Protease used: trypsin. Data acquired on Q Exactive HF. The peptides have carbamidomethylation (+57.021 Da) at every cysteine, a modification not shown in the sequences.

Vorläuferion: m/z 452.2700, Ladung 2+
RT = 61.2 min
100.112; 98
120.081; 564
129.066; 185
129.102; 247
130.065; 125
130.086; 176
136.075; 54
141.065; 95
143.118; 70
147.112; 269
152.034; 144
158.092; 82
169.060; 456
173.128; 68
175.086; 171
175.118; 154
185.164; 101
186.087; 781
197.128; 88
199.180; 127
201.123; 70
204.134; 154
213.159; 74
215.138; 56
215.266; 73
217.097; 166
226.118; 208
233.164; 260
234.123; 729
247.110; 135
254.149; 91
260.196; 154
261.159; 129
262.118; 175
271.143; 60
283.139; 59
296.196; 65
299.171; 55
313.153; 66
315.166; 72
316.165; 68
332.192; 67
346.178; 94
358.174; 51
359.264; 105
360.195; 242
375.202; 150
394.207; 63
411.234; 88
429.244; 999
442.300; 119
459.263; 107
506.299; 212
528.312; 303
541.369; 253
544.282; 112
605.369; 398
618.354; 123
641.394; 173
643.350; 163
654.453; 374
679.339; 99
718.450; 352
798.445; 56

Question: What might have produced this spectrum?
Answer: GQIVM[+15.9949]VLK [near certain, 99%]

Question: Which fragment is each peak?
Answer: 186.09 b(2) | 169.06 b(2)-NH3 | 605.37 y(5) | 654.45 y(6)-CH4SO | 718.45 y(6) | 147.11 y(1) | 541.37 y(5)-CH4SO | 129.10 y(1)-H2O | 360.20 internal IVM[+15.9949] | 506.30 y(4) | 130.09 y(1)-NH3 | 260.20 y(2) | 442.30 y(4)-CH4SO | 459.26 internal IVM[+15.9949]V | 359.26 y(3) | 346.18 internal VM[+15.9949]V | 158.09 a(2) | 299.17 b(3)
Probable second peptide in the scan: NFLVPQGK/2 at m/z 451.76, with 204.13 y(2) | 262.12 b(2) | 332.19 y(3) | 375.20 b(3) | 429.24 y(4) | 528.31 y(5) | 641.39 y(6)